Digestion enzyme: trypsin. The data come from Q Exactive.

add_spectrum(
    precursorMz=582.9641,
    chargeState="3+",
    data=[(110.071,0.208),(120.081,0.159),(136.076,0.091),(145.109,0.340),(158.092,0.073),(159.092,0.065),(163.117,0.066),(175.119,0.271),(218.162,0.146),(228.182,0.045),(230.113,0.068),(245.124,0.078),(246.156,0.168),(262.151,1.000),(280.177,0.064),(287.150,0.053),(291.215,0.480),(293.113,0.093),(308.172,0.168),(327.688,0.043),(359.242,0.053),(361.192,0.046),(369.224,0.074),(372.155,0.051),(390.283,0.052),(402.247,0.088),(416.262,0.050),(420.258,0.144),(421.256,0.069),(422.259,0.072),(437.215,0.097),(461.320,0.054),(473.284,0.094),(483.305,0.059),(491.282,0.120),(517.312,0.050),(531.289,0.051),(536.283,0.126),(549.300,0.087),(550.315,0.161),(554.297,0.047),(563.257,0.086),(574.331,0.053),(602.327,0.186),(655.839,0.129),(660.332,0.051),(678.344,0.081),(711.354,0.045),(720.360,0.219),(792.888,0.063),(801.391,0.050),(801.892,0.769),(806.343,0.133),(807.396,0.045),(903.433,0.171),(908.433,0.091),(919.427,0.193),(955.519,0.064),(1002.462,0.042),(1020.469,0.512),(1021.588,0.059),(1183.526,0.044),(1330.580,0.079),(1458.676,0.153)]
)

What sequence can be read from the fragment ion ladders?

A neutral mass of 1745.870 Da follows from the precursor at m/z 582.9641 with charge 3+.

The y ladder begins at 19.018 (water plus a proton) and is read from the C-terminus:
y1 291.215: +272.197 = K(+144.10)
y2 420.258: +129.043 = E
y3 549.300: +129.042 = E
y4 678.344: +129.044 = E
y6 908.433: +230.089 = a gap that fits E + T, or M + V (order open)
Remainder from the last y ion to MH+: 838.44 = an unresolved gap

Reading the b ions from the N-terminus, with a proton (1.007) as the start:
b1 308.172: +307.165 = Y with the terminal +144.10
b2 437.215: +129.043 = E
b3 536.283: +99.068 = V

From b 536.283, y 908.433 and the neutral mass: 303.17 = a gap that fits F + R (order open)

What the steps support is (itraq4)-YEV(303.17 Da)(230.089 Da)EEEK(itraq4); they leave the rest open.

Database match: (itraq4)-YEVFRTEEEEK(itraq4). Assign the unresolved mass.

The gap of 303.17 is FR, calculated 303.170.
The gap of 230.089 is TE, calculated 230.090.
Its calculated mass is 1745.872 Da, and the precursor gives 1745.870.

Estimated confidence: confident, 99%
Explained peaks:
  291.22 y1
  145.11 whole tag
  720.36 y10++
  308.17 b1
  120.08 imm. F
  420.26 y2
  655.84 y9++
  536.28 b3
  437.22 b2
  908.43 y6
  136.08 imm. Y
  402.25 y2-H2O
  549.30 y3
  678.34 y4
  280.18 a1
  531.29 y3-H2O
  660.33 y4-H2O
  711.35 y10-H2O++